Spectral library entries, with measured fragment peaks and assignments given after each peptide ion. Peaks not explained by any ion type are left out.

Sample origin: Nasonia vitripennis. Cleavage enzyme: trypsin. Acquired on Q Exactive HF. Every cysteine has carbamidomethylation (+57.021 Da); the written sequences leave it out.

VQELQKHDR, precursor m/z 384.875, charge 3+
<peaks>
    84.04:8% <imm. E-H2O>
    84.08:100% <imm. K-NH3>
    86.10:79% <imm. L/I>
    101.07:17% <imm. Q>
    110.07:39% <imm. H>
    175.12:67% <y1>
    228.13:9% <b2>
    290.15:18% <y2>
    333.67:10% <y5-NH3(2+)>
    398.72:10% <y6(2+)>
    427.20:48% <y3>
    454.24:28% <y7-H2O(2+)>
    463.25:26% <y7(2+)>
    518.27:34% <y8-H2O(2+)>
    518.76:86% <y8-NH3(2+)>
    555.30:28% <y4>
    683.35:21% <y5>
    796.44:9% <y6>
</peaks>
How sure: 0.99

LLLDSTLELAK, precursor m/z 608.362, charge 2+
<peaks>
    84.04:11% <imm. E-H2O>
    84.08:9% <imm. K-NH3>
    86.10:100% <imm. L/I>
    102.06:10% <imm. E>
    129.10:22% <y1-H2O>
    130.09:11% <y1-NH3>
    147.11:25% <y1>
    199.18:94% <a2>
    227.17:57% <b2>
    314.17:11% <int ELA>
    331.23:8% <y3>
    761.44:14% <y7>
    876.47:32% <y8>
    989.55:44% <y9>
</peaks>
How sure: 0.99

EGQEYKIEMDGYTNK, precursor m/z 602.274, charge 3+
<peaks>
    129.10:100% <y1-H2O>
    136.08:35% <imm. Y>
    147.11:15% <y1>
    169.06:28% <b2-H2O>
    186.09:28% <int GQ>
    261.15:27% <y2>
    292.17:26% <int YK>
    297.12:64% <b3-H2O>
    362.20:38% <y3>
    426.16:41% <b4-H2O>
    525.26:14% <y4>
    582.29:61% <y5>
    589.22:20% <b5-H2O>
    697.31:65% <y6>
    828.35:45% <y7>
    830.40:29% <b7-H2O>
    957.39:38% <y8>
    959.44:21% <b8-H2O>
    1070.47:33% <y9>
</peaks>
How sure: 0.99

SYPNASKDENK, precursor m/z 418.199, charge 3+
<peaks>
    87.06:5% <imm. N>
    129.10:32% <y1-H2O>
    130.09:5% <y1-NH3>
    136.08:33% <imm. Y>
    147.11:15% <y1>
    184.11:3% <int PN-CO>
    212.10:16% <int PN>
    223.11:100% <a2>
    251.10:8% <b2>
    261.16:6% <y2>
    453.22:8% <y8(2+)>
    493.23:9% <y9-NH3(2+)>
    501.75:31% <y9(2+)>
    720.35:8% <y6>
    791.39:11% <y7>
    905.44:10% <y8>
</peaks>
How sure: 0.99